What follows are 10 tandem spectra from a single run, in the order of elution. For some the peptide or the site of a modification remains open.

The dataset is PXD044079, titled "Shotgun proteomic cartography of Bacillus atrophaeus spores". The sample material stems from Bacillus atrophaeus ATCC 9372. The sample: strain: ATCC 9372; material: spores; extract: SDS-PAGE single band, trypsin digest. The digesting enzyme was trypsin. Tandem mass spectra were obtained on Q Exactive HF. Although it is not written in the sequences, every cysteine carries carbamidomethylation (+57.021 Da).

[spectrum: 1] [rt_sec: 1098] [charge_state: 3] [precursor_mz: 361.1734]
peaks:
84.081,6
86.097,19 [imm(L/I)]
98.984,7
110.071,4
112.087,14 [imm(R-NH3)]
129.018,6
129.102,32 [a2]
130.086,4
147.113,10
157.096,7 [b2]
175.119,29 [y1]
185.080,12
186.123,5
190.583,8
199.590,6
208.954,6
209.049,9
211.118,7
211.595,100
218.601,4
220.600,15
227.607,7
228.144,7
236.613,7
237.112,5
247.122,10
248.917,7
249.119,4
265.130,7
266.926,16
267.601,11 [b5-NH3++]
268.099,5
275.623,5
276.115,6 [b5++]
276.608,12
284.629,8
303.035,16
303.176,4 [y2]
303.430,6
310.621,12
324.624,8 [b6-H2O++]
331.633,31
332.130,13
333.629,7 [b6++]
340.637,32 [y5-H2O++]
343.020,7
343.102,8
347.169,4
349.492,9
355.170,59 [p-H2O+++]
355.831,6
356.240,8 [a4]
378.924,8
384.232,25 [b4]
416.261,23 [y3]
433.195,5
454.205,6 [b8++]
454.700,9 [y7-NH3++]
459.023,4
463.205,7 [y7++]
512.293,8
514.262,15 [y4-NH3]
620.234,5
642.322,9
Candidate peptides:
1) GVAREDIQR with a calcium ion in place of two protons (+37.947 Da) (unlocalised) 90%
Protein match: Elongation factor Tu (tuf, A0ABN3ZL50)

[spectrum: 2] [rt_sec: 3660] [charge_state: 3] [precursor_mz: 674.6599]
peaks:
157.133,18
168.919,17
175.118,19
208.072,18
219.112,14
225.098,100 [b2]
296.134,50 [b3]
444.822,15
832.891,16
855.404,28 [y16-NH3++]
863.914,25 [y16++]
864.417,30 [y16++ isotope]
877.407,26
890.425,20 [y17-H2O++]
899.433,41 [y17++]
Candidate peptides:
1) SHAPLAIGGFTDANEEKVK + a calcium ion in place of two protons (+37.947 Da) (site open) 40%

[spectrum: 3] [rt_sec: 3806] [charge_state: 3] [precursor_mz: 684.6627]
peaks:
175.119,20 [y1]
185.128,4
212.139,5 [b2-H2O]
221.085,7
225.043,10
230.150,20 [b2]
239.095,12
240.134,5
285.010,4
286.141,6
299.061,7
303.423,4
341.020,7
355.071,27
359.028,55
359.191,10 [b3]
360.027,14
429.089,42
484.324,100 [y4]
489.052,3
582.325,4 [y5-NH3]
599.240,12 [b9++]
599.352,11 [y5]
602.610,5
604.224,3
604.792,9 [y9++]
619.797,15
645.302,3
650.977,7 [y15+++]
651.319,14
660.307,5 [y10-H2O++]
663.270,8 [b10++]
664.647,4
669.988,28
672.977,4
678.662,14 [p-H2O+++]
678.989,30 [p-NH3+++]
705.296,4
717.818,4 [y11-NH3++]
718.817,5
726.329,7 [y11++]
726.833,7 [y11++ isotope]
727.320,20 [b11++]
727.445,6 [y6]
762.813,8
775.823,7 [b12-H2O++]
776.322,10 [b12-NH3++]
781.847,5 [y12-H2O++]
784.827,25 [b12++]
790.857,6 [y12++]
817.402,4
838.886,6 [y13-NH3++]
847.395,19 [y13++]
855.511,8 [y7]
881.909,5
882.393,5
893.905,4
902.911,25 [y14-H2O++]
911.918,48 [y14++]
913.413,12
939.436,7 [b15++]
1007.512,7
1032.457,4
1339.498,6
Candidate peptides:
1) TKEIENEWEQKDPLVR and a calcium ion in place of two protons (+37.947 Da), position not fixed by the fragments 90%
Protein match: Pyruvate dehydrogenase E1 component subunit alpha (BATR1942_05060, A0ABN3Z841)

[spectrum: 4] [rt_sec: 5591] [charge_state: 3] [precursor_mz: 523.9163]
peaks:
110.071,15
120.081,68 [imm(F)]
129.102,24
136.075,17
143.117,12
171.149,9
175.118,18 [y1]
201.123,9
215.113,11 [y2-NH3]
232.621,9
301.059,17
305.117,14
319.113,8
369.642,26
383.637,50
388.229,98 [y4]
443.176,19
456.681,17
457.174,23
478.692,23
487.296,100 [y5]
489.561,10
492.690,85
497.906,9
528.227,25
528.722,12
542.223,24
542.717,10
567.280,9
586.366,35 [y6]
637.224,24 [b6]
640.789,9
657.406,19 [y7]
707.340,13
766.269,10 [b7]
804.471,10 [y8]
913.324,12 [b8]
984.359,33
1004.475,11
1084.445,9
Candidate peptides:
1) NGQIGEEFAVVGVGR plus a calcium ion in place of two protons (+37.947 Da), site not determined 90%
Protein match: Glucose-6-phosphate 1-dehydrogenase (zwf, A0ABN3ZDJ3)

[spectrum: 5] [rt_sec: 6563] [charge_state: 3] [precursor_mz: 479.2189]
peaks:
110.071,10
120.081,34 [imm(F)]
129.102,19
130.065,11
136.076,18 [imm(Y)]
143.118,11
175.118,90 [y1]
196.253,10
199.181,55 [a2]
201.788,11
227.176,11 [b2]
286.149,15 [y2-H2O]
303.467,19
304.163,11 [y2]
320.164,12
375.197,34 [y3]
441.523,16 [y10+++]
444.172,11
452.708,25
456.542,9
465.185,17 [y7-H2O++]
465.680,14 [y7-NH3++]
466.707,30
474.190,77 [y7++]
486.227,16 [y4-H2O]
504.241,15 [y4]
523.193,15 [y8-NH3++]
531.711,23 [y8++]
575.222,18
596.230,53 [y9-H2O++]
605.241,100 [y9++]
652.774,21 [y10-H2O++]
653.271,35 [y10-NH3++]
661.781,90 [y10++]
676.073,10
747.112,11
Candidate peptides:
1) ILFDLYEEAER + a calcium ion in place of two protons (+37.947 Da) (site open) 90%
Protein match: 3-hydroxyisobutyrate dehydrogenase (BATR1942_02815, A0ABM5LUM6)

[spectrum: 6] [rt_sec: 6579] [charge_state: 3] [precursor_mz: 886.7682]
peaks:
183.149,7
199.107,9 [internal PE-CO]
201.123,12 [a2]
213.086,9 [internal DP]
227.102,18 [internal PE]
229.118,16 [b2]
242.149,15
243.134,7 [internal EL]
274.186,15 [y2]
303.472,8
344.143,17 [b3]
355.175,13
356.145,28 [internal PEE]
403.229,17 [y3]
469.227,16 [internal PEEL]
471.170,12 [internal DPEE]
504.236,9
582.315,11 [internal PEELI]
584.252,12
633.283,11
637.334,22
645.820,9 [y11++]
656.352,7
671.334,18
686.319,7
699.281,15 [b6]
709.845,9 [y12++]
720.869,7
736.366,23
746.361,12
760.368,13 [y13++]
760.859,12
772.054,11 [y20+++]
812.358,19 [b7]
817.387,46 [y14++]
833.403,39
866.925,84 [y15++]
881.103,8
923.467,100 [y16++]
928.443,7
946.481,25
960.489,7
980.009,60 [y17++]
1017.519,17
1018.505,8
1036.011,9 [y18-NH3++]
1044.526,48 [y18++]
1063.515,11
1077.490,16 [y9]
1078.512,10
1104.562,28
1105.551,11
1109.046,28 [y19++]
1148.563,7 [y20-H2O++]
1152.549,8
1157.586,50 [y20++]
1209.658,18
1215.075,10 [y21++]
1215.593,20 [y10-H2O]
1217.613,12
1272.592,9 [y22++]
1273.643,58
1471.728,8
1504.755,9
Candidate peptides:
1) LDDPEELIVNTQGRPMSPFDEVR via the M+1 peak 99%
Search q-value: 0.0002; Protein match: 2,3-dihydroxybenzoate-AMP ligase (BATR1942_13810, A0ABN3ZDB6)

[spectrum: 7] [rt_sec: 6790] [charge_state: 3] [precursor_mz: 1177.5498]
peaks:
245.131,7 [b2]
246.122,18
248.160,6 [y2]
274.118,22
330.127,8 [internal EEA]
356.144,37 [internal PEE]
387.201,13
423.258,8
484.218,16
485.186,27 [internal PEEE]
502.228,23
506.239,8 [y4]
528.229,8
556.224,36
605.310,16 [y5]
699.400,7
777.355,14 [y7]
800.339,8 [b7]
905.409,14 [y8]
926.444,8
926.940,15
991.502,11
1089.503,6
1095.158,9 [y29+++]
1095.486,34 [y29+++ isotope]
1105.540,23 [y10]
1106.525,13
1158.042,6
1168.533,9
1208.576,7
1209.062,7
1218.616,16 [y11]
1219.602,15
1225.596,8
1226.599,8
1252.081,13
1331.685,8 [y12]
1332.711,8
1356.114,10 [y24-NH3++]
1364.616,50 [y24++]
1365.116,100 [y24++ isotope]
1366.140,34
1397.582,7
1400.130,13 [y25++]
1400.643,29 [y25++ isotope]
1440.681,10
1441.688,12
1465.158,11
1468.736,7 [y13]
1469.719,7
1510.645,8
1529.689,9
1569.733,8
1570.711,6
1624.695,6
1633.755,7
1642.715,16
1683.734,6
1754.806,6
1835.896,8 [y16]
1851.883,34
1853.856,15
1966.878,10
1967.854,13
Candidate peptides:
1) MLPEEEAPESTEGYEGFYHLLSIQGDVEETK via the M+3 peak 90%
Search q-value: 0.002; Protein match: Peptidase T (pepT, A0ABM5M2F4)

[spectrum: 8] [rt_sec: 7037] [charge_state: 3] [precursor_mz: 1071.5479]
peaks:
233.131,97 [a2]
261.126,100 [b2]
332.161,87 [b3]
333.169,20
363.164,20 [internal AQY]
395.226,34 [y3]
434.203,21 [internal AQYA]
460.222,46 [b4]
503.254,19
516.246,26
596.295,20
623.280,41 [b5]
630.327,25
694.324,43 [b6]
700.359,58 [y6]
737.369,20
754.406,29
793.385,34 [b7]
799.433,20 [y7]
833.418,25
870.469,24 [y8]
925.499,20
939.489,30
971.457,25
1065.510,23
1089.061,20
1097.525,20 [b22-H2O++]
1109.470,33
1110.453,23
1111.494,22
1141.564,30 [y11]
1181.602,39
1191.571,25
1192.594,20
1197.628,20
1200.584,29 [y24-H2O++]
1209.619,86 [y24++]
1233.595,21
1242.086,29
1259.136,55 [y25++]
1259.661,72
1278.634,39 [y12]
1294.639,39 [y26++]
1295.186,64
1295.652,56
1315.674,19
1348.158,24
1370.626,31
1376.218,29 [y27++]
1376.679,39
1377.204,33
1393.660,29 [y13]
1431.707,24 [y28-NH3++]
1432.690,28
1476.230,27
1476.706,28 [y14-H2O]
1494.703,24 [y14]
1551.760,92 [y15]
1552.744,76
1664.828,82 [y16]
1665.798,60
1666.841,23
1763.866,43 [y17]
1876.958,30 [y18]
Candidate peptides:
1) M[Oxidation]IAQYAVGGQEGLLVLGTDHAAEAVTGFFTK via the M+2 peak 99%
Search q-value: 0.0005; Protein match: NH(3)-dependent NAD(+) synthetase (nadE, A0ABN3ZMI8)

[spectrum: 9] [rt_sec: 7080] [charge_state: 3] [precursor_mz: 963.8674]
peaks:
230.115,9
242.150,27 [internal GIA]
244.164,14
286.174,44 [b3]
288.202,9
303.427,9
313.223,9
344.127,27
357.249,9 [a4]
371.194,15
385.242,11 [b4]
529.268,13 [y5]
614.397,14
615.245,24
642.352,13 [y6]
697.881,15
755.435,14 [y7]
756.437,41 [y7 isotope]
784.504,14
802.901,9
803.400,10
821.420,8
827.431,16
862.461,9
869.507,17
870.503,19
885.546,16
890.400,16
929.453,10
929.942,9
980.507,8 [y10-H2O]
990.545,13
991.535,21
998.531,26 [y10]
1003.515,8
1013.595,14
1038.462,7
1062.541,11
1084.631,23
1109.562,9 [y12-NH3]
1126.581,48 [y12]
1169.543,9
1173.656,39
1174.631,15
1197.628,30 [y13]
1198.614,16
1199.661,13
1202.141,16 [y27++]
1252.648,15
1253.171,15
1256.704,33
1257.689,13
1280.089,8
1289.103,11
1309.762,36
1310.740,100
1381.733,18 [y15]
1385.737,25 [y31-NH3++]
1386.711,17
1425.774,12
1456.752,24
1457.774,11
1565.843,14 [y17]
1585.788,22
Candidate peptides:
1) TALVTGPGTGIGQGIAIALAGAGADIIGTSHK via the M+1 peak 90%
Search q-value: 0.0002; Protein match: 2-deoxy-D-gluconate 3-dehydrogenase (BATR1942_08925, A0ABM5LXP2)

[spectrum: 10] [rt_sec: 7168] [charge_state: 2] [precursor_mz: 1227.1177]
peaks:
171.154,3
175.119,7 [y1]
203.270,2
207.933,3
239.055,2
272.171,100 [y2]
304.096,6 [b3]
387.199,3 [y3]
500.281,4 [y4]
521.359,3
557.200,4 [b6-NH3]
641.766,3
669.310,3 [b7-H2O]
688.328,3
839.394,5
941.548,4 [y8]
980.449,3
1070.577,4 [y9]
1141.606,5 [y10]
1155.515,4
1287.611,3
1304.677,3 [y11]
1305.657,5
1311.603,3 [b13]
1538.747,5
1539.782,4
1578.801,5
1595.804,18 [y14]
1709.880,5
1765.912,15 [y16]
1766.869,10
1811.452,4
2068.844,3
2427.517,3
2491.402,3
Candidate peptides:
1) GDMVNGLGIGSFYAETQLVIDPR via the M+1 peak 99%
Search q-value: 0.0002; Protein match: Member of the processed secretome (BATR1942_16815, A0ABM5M2I9)